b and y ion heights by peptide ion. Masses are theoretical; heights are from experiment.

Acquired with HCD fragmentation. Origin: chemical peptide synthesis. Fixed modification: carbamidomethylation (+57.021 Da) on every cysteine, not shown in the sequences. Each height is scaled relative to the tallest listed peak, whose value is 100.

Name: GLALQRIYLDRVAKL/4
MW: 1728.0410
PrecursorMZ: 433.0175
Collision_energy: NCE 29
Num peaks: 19
132.1019 16 y1+
171.1128 19 b2+
242.1499 4 b3+
260.1969 3 y2+
293.7054 4 y5++
407.7609 1 y7++
416.2592 1 y10+++
458.9454 10 y11+++
483.2926 1 b5+
496.6401 22 y12+++
520.3191 100 y13+++
586.4035 1 y5+
623.8851 3 y10++
650.3802 10 b11++
687.9144 20 y11++
701.4304 4 y6+
744.4565 5 y12++
814.5145 3 y7+
977.5778 1 y8+

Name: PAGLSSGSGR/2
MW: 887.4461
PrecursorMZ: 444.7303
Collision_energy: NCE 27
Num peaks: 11
169.0972 32 b2+
175.1190 5 y1+
226.1186 21 b3+
339.2027 13 b4+
376.1939 8 y4+
426.2347 5 b5+
463.2259 19 y5+
550.2579 62 y6+
663.3420 10 y7+
720.3635 100 y8+
791.4006 57 y9+

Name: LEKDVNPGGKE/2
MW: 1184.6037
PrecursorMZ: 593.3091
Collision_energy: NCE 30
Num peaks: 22
148.0604 6 y1+
243.1339 30 b2+
244.1292 3 y5++
276.1554 12 y2+
333.1768 9 y3+
371.2289 4 b3+
390.1983 8 y4+
472.2458 100 y9++
486.2558 17 b4+
487.2511 82 y5+
519.7825 8 b10++
536.7671 27 y10++
585.3243 14 b5+
601.2940 27 y6+
699.3672 28 b6+
700.3624 28 y7+
796.4199 6 b7+
815.3893 42 y8+
853.4414 8 b8+
910.4629 13 b9+
943.4843 54 y9+
1072.5270 7 y10+

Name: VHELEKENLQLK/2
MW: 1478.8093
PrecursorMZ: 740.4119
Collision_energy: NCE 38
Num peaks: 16
147.1128 21 y1+
237.1346 100 b2+
260.1969 19 y2+
366.1772 60 b3+
388.2554 3 y3+
479.2613 5 b4+
501.3395 4 y4+
608.3038 10 b5+
615.3824 4 y5+
690.8777 5 y11++
744.4250 6 y6+
865.4414 4 b7+
872.5200 5 y7+
1001.5626 5 y8+
1114.6466 9 y9+
1243.6892 10 y10+

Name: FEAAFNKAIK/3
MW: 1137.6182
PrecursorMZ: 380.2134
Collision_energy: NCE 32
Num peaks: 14
147.1128 100 y1+
260.1969 34 y2+
277.1183 43 b2+
287.1896 5 y5++
331.2340 43 y3+
348.1554 23 b3+
360.7238 27 y6++
396.2423 43 y7++
419.1925 4 b4+
431.7609 20 y8++
459.3289 28 y4+
573.3719 64 y5+
720.4403 69 y6+
791.4774 30 y7+

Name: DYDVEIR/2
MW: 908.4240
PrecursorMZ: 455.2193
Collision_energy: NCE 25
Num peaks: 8
175.1190 4 y1+
279.0975 18 b2+
288.2030 12 y2+
394.1245 14 b3+
397.7058 2 y6++
417.2456 19 y3+
516.3140 26 y4+
631.3409 100 y5+

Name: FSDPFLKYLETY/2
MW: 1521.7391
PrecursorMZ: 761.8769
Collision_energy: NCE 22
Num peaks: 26
182.0812 35 y1+
235.1077 15 b2+
283.1288 100 y2+
350.1347 39 b3+
412.1714 14 y3+
447.1874 5 b4+
525.2555 3 y4+
556.2947 2 b9++
587.3132 45 y9++
594.2559 9 b5+
620.8160 13 b10++
644.8266 22 y10++
671.3399 54 b11++
688.3188 8 y5+
707.3399 32 b6+
816.4138 24 y6+
835.4349 8 b7+
929.4979 11 y7+
998.4982 10 b8+
1076.5663 7 y8+
1111.5823 29 b9+
1173.6190 51 y9+
1240.6249 68 b10+
1288.6460 14 y10+
1341.6725 15 b11+
1375.6780 4 y11+

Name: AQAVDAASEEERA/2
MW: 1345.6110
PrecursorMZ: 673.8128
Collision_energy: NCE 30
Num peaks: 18
200.1030 89 b2+
246.1561 6 y2+
271.1401 87 b3+
370.2085 11 b4+
375.1987 7 y3+
485.2354 7 b5+
504.2412 7 y4+
556.2725 3 b6+
574.2650 3 y11++
627.3097 2 b7+
629.2889 7 b12++
633.2839 8 y5+
720.3159 38 y6+
791.3530 43 y7+
862.3901 38 y8+
977.4171 100 y9+
1076.4855 48 y10+
1147.5226 80 y11+

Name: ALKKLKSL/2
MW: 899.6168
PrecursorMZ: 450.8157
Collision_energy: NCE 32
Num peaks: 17
132.1019 24 y1+
185.1284 23 b2+
219.1339 50 y2+
313.2234 6 b3+
341.7523 32 b6++
347.2289 38 y3+
358.7551 65 y6++
385.2683 24 b7++
415.2971 43 y7++
441.3184 14 b4+
460.3130 29 y4+
554.4025 34 b5+
588.4079 85 y5+
682.4974 11 b6+
716.5029 100 y6+
769.5294 3 b7+
829.5870 6 y7+

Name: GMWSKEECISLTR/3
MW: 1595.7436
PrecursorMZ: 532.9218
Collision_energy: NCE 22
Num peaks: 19
189.0692 11 b2+
238.6450 1 y4++
276.1666 2 y2+
295.1870 1 y5++
375.1485 2 b3+
375.2024 2 y6++
389.2507 5 y3+
476.2827 27 y4+
504.6993 4 b8++
561.2413 2 b9++
568.2924 7 y9++
589.3668 7 y5+
604.7574 1 b10++
611.8085 33 y10++
704.8481 100 y11++
749.3975 2 y6+
848.3607 2 b7+
1007.4826 1 y8+
1008.3914 5 b8+

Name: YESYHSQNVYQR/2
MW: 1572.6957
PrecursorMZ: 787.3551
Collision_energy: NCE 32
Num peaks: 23
175.1190 17 y1+
293.1132 27 b2+
303.1775 8 y2+
380.1452 21 b3+
466.2408 17 y3+
516.2545 44 y8++
543.2086 1 b4+
565.3093 6 y4+
597.7861 6 y9++
636.2700 1 b10++
641.3022 24 y10++
679.3522 16 y5+
705.8235 7 y11++
767.2995 5 b6+
807.4108 23 y6+
894.4428 100 y7+
1009.4010 4 b8+
1031.5017 53 y8+
1108.4694 5 b9+
1194.5651 8 y9+
1271.5327 3 b10+
1281.5970 19 y10+
1410.6396 2 y11+

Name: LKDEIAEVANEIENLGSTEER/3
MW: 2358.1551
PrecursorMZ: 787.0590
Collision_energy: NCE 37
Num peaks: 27
175.1190 17 y1+
242.1863 5 b2+
304.1616 19 y2+
357.2133 2 b3+
400.2134 1 b7++
433.2041 4 y3+
486.2558 8 b4+
534.2518 8 y4+
542.2877 2 b10++
599.3399 7 b5+
606.8090 4 b11++
621.2839 16 y5+
670.3770 7 b6+
678.3053 100 y6+
791.3893 20 y7+
799.4196 14 b7+
898.4880 12 b8+
905.4323 34 y8+
913.4625 1 b17++
969.5251 8 b9+
1034.4749 41 y9+
1083.5681 6 b10+
1147.5590 11 y10+
1212.6107 10 b11+
1276.6016 2 y11+
1390.6445 2 y12+
1461.6816 2 y13+